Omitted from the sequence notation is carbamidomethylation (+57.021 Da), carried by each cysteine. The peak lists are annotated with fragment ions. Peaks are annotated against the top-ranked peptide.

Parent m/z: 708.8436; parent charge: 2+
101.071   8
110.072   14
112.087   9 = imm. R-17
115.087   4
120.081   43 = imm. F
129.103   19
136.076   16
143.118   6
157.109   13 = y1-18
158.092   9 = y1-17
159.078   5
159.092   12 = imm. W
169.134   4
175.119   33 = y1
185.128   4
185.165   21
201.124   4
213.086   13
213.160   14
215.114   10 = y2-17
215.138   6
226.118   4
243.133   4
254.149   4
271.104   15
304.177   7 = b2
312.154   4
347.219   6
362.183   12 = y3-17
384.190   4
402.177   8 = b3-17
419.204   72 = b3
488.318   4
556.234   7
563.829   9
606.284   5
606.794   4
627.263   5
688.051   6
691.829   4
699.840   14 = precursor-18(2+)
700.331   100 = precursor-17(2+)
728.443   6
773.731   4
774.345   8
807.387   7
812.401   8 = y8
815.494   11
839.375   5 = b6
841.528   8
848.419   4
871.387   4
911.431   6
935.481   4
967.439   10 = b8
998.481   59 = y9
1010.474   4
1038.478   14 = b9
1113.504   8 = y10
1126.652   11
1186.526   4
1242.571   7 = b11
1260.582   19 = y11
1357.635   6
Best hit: RFDWSFAGAFGR
Conf.: 99%
Modifications: none; Formula: C67H89N19O16; Calculated mass: 1415.6735 Da; Error: -0.6 ppm; Share of listed intensity explained: 61%

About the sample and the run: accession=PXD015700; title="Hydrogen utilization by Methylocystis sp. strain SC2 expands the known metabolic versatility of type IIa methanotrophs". The sample analysed here came from Methylocystis hydrogenophila. Recorded for this sample: strain: SC2; material: cells. The peptides come from proteins digested with trypsin. Note that the instrument was Q Exactive.